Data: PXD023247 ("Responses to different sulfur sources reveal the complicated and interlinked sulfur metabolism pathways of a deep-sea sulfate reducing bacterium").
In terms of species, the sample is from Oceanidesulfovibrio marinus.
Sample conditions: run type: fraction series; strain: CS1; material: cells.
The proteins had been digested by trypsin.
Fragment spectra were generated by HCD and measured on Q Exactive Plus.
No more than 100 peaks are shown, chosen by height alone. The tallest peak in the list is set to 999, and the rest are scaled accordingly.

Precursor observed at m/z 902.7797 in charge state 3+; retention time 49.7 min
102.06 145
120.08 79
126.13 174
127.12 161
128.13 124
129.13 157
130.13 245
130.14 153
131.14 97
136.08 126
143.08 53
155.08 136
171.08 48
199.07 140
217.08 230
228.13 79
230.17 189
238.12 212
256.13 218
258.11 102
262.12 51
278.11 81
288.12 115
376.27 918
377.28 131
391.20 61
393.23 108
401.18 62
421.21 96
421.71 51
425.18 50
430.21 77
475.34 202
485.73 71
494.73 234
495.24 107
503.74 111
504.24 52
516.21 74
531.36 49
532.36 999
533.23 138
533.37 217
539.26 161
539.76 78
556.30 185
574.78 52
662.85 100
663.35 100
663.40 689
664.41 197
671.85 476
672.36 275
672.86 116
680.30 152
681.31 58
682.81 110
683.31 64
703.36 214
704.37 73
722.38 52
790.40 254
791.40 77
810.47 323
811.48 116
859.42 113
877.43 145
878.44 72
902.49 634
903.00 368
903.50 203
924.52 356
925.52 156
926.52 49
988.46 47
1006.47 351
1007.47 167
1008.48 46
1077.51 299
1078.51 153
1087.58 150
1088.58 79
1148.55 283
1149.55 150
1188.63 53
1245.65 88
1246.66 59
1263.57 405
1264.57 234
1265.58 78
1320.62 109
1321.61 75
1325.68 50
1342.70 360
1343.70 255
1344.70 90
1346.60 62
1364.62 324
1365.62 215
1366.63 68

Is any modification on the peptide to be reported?
Yes. Present: a TMT 6/10/11-plex tag on the N-terminus and a TMT 6/10/11-plex tag on K20.

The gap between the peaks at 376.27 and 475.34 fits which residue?
The step is 99.07; valine (V) has residue mass 99.07 and matches it.

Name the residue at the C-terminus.
K, that is, lysine.

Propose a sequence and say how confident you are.
(tmt)-YYFSSEAADTPGTYNFMGVK(tmt) (high)

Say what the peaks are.
102.06: imm E
120.08: imm F
126.13: tag reporter
127.12: tag reporter
128.13: tag reporter
129.13: tag reporter
130.13: tag reporter
130.14: tag reporter
131.14: tag reporter
136.08: imm Y
143.08: internal AA
155.08: internal PG
199.07: internal SE-H2O
217.08: internal SE
230.17: cleaved tag
238.12: internal TPG-H2O
256.13: internal TPG
258.11: internal AAD
262.12: internal NF
278.11: internal YN
288.12: internal SEA
376.27: y1+
377.28: y1+ 13C
393.23: b1+
425.18: internal YNF
475.34: y2+
532.36: y3+
533.23: internal PGTYN
533.37: y3+ 13C
556.30: b2+
662.85: y10-H2O++
663.35: y10-NH3++
663.40: y4+
664.41: y4+ 13C
671.85: y10++
672.36: y10++ 13C
672.86: y10++ 13C2
680.30: internal PGTYNF
681.31: internal PGTYNF 13C
703.36: b3+
704.37: b3+ 13C
722.38: y11++
790.40: b4+
791.40: b4+ 13C
810.47: y5+
811.48: y5+ 13C
859.42: b5-H2O+
877.43: b5+
878.44: b5+ 13C
924.52: y6+
925.52: y6+ 13C
926.52: y6+ 13C2
988.46: b6-H2O+
1006.47: b6+
1007.47: b6+ 13C
1008.48: b6+ 13C2
1077.51: b7+
1078.51: b7+ 13C
1087.58: y7+
1088.58: y7+ 13C
1148.55: b8+
1149.55: b8+ 13C
1188.63: y8+
1245.65: y9+
1246.66: y9+ 13C
1263.57: b9+
1264.57: b9+ 13C
1265.58: b9+ 13C2
1325.68: y10-NH3+
1342.70: y10+
1343.70: y10+ 13C
1344.70: y10+ 13C2
1346.60: b10-H2O+
1364.62: b10+
1365.62: b10+ 13C
1366.63: b10+ 13C2

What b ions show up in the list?
b1, b2, b3, b4, b5, b6, b7, b8, b9 and b10.

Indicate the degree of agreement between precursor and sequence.
+3.1 ppm, based on a calculated m/z of 902.7769.

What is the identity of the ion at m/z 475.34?
mz=475.34; ion=y2+; description=the last 2 residues (VK), charge 1+